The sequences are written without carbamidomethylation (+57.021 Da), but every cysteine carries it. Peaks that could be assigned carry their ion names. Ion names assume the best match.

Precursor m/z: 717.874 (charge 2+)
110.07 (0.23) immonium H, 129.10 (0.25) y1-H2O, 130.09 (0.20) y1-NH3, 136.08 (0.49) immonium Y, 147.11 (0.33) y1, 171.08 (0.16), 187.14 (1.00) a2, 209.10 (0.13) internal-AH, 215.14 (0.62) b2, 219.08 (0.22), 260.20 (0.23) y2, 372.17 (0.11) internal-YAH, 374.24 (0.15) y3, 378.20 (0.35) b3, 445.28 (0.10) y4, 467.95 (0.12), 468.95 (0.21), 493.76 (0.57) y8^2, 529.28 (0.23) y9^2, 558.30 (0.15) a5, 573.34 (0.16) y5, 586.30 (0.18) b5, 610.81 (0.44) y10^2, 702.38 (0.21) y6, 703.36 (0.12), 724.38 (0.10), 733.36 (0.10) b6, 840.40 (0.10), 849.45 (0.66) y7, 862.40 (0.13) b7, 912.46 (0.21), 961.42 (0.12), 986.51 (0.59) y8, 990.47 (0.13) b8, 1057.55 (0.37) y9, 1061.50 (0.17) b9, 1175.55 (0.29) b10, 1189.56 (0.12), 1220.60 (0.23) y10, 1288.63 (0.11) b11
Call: TLYAHFEQANIK
Reliability: 99%
Mods: none
Formula: C66H99N17O19
Theoretical neutral mass: 1433.7303 Da
Bonds covered: 10 of 11
Source protein: Nucleoporin p54 (NUP54, Q7Z3B4)
Residues: 260-271
Taxon: Homo sapiens

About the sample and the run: The sample derives from Homo sapiens. Fragmentation mode: HCD.